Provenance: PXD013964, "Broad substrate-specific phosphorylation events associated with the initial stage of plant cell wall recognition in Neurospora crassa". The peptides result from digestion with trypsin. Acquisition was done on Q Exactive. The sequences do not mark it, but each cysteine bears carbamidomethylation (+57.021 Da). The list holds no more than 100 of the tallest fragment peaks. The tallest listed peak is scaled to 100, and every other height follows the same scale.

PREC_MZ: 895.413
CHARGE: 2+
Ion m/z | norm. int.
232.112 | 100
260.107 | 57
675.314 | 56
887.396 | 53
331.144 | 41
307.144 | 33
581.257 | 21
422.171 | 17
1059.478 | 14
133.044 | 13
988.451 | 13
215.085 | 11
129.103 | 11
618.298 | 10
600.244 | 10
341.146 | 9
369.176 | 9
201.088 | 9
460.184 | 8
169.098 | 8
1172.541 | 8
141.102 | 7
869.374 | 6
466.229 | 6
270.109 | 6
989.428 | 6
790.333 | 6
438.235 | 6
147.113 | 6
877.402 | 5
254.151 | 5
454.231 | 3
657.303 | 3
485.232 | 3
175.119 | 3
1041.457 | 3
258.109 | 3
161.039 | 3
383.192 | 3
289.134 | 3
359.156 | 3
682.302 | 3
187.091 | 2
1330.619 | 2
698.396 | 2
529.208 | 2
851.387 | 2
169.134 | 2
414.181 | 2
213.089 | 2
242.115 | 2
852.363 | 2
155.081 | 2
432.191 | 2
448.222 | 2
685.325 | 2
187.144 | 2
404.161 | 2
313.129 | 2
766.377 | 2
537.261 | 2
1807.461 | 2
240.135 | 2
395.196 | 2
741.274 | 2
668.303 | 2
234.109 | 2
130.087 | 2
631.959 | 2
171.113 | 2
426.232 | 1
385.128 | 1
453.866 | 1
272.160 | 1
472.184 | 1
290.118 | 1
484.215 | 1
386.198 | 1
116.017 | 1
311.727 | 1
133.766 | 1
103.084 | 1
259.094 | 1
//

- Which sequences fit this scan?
  CVAEGTIATPDGPVDCK
Confidence: very high

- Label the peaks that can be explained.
  129.103 is y1-H2O | 130.087 is y1-NH3 | 133.044 is a1 | 147.113 is y1 | 155.081 is internal-GP | 171.113 is internal-VA | 201.088 is internal-AE | 213.089 is internal-PD | 232.112 is a2 | 254.151 is internal-GPV | 258.109 is internal-AEG | 260.107 is b2 | 270.109 is internal-PDG | 272.160 is internal-GTI | 289.134 is y2-H2O | 290.118 is y2-NH3 | 307.144 is y2 | 313.129 is b3-H2O | 331.144 is b3 | 359.156 is internal-AEGT | 369.176 is internal-DGPV | 404.161 is y3-H2O | 422.171 is y3 | 432.191 is a4 | 460.184 is b4 | 466.229 is internal-PDGPV | 472.184 is internal-PVDC | 581.257 is internal-PDGPVD | 600.244 is b6-H2O | 618.298 is y5 | 657.303 is y6-H2O | 675.314 is y6 | 790.333 is y7 | 869.374 is y8-H2O | 887.396 is y8 | 988.451 is y9 | 1059.478 is y10 | 1330.619 is y13

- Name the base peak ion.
  mz=232.112; ion=a2; description=the first 2 residues (CV), charge 1+, minus CO

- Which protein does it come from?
  Ceramide-binding protein svf-1 (svf-1, Q7RX39), residues 188 to 204.

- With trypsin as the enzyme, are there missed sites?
  Zero missed sites.

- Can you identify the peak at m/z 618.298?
  You are looking at y5 at m/z 618.298, which corresponds to the last 5 residues (PVDCK), charge 1+.